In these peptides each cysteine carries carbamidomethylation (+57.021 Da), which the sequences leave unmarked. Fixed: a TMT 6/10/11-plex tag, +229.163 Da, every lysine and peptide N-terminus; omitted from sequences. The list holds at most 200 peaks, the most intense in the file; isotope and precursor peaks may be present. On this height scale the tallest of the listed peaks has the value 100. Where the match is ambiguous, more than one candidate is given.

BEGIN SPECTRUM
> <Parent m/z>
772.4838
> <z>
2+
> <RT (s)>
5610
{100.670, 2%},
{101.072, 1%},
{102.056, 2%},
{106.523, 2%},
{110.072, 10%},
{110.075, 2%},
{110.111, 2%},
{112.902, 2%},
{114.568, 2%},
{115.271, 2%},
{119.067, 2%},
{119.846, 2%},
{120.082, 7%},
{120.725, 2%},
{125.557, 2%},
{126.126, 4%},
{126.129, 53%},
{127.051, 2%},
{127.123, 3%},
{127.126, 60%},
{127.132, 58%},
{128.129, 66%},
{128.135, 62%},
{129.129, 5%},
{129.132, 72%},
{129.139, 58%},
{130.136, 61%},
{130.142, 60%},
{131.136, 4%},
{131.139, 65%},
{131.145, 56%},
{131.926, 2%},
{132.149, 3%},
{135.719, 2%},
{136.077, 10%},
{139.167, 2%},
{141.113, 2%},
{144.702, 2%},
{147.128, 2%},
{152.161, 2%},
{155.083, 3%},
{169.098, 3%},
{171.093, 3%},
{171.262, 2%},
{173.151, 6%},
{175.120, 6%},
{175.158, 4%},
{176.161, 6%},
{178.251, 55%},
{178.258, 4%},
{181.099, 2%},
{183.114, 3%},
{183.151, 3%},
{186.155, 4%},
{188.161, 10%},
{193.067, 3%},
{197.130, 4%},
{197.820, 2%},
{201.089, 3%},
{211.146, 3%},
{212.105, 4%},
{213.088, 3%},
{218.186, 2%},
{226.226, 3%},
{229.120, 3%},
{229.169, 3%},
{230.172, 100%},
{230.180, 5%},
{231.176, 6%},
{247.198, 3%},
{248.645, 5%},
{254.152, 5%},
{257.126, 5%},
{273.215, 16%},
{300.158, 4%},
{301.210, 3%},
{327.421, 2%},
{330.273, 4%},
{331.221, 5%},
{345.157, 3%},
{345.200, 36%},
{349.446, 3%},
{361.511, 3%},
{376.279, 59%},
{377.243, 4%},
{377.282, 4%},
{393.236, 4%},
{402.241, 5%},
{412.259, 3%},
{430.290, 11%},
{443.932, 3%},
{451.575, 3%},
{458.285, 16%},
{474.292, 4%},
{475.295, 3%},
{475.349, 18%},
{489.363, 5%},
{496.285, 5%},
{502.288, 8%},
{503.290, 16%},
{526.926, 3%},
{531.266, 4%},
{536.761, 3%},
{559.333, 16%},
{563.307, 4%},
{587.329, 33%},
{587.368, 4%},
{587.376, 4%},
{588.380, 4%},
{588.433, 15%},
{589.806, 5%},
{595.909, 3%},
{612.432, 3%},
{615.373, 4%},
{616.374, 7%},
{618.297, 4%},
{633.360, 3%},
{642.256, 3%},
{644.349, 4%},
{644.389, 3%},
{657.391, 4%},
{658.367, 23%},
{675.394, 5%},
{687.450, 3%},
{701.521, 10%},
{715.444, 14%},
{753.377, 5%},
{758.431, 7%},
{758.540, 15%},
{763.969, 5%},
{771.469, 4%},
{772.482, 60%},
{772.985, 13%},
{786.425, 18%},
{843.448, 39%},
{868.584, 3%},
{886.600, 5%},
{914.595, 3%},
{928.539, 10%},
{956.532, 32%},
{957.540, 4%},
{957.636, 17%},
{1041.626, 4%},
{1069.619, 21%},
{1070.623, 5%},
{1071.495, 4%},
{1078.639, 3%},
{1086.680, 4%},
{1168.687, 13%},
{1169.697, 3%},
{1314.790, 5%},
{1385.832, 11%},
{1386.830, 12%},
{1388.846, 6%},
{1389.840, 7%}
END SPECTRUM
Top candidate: DLEAQGLLVK
Confidence in the match: 0.99
Modified residues: only the fixed ones | Precursor error: +9.3 ppm | Bonds covered: 9 of 9 | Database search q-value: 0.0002 | From protein: Valine--tRNA ligase (valS, B8FVG4) | Residues the ladder does not order: none
Matched peaks:
  101.07 immonium Q
  102.06 immonium E
  126.13 reporter ion
  126.13 reporter ion
  127.12 reporter ion
  127.13 reporter ion
  127.13 reporter ion
  128.13 reporter ion
  128.14 reporter ion
  129.13 reporter ion
  129.13 reporter ion
  129.14 reporter ion
  130.14 reporter ion
  130.14 reporter ion
  131.14 reporter ion
  131.14 reporter ion
  131.15 reporter ion
  132.15 reporter ion isotope
  201.09 int(EA)
  230.17 tag ion
  231.18 tag ion isotope
  257.13 int(AQG)
  345.20 b1
  376.28 y1
  377.28 y1 isotope
  412.26 int(QGLL)
  430.29 a2
  458.29 b2
  475.35 y2
  559.33 a3
  587.33 b3
  588.43 y3
  658.37 b4
  701.52 y4
  758.43 a5
  758.54 y5
  763.97 precursor-NH3^2+
  772.48 precursor^2+
  772.99 precursor^2+ isotope
  786.43 b5
  843.45 b6
  886.60 y6
  928.54 a7
  956.53 b7
  957.54 b7 isotope
  957.64 y7
  1041.63 a8
  1069.62 b8
  1070.62 b8 isotope
  1086.68 y8
  1168.69 b9
  1169.70 b9 isotope

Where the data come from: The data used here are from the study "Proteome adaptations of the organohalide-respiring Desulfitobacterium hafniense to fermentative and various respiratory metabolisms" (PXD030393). Source organism: Desulfitobacterium hafniense DCB-2. Recorded for this sample: strain: DCB-2; material: cells; extract: OFF-Gel peptide fraction; fraction: 02. Protease for the digest: trypsin. Measured on Orbitrap Fusion Lumos (HCD).